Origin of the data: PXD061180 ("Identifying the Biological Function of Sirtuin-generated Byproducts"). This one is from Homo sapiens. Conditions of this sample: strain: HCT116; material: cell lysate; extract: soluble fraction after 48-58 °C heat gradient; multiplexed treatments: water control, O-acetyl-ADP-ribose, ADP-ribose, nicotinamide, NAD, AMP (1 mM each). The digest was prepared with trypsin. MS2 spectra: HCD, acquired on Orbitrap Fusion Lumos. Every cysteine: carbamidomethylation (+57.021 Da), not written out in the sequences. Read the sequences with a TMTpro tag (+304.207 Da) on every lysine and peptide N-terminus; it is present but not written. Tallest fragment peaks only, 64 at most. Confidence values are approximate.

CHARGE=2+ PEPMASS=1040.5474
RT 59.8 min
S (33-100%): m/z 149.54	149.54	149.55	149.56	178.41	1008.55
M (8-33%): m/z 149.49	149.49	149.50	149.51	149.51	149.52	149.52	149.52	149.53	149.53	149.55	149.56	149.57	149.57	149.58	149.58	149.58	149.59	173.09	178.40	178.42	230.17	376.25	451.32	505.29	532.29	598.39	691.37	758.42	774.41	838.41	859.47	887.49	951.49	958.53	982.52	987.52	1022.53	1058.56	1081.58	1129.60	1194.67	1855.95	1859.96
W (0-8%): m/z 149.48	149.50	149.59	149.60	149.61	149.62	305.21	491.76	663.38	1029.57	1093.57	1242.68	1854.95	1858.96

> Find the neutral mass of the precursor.
With 1.00728 as the proton mass, (m/z − 1.00728) × 2 = 2079.080 Da.

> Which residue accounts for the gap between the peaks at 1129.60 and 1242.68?
The distance between the peaks is 113.08, which fits the residue mass of leucine or isoleucine (L/I), 113.08.

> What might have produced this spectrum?
AEWM(ox)IAAQTCFK [near certain]

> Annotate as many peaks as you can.
cleaved tag (305.21); b1 (376.25); y1 (451.32); b2 (505.29); y2 (598.39); a3 (663.38); b3 (691.37); y3 (758.42); b4-CH4SO (774.41); b4 (838.41); y4 (859.47); b5-CH4SO (887.49); b5 (951.49); b6-CH4SO (958.53); y5 (987.52); parent-CH4SO 2+ (1008.55); b6 (1022.53); b7-CH4SO (1029.57); y6 (1058.56); b7 (1093.57); y7 (1129.60); y8 (1242.68)

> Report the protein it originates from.
Long-chain-fatty-acid--CoA ligase 4 (ACSL4, O60488), residues 161 to 172.

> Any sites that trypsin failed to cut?
None were missed.

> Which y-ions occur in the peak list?
y1, y2, y3, y4, y5, y6, y7 and y8.

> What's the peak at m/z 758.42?
The m/z 758.42 peak is y3, meaning the last 3 residues (CFK), charge 1+.